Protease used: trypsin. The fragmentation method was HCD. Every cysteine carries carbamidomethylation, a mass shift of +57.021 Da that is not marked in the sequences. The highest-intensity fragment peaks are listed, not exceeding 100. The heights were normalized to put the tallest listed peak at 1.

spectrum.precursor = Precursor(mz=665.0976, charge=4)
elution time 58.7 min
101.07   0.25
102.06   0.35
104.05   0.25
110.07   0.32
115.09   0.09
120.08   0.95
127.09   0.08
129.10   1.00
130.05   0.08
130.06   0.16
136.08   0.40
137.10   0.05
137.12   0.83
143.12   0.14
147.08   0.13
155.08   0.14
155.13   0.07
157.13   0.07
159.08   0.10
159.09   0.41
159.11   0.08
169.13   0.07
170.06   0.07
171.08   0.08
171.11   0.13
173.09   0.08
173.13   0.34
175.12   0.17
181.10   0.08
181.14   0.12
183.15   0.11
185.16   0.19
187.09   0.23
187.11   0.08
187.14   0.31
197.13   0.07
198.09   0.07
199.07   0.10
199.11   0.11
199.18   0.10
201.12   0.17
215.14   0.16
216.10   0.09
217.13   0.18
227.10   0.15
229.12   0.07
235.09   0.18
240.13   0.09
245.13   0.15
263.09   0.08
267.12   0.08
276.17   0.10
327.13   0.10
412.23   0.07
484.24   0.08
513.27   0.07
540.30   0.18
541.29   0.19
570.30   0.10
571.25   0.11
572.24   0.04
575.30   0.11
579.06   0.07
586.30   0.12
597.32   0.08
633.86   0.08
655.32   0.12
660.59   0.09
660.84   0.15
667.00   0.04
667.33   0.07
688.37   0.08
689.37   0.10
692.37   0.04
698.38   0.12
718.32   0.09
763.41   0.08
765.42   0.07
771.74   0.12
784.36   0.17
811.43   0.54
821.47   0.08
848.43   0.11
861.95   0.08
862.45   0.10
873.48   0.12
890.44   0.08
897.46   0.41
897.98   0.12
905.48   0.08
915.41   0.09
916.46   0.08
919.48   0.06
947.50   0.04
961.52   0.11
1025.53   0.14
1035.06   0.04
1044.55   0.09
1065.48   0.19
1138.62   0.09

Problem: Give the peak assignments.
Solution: y1 (175.12) | y4 (540.30) | y5 (655.32) | y6 (784.36) | y7 (897.46) | y8 (1025.53) | y8^2+ (513.27) | y9 (1138.62) | y10^2+ (633.86) | y11^2+ (698.38) | y13^2+ (811.43) | y13^3+ (541.29) | y14^2+ (861.95) | y16^2+ (961.52) | y17^2+ (1035.06) | y19^3+ (771.74) | y19^4+ (579.06) | b2 (216.10) | y11-H2O^2+ (689.37) | b2-H2O (198.09) | b2-NH3 (199.07) | b3-H2O (327.13) | b5-H2O (571.25) | b5-NH3 (572.24) | b6-H2O (718.32) | a1 (101.07) | parent-H2O^4+ (660.59) | parent-NH3^4+ (660.84) | PEEKL internal (597.32) | PFFKAT internal (692.37) | E immonium (102.06) | F immonium (120.08) | y14^2+ isotope (862.45)

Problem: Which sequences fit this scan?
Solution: QSEPFFKATPEEKLKLEDFFAR
Match probability: 99%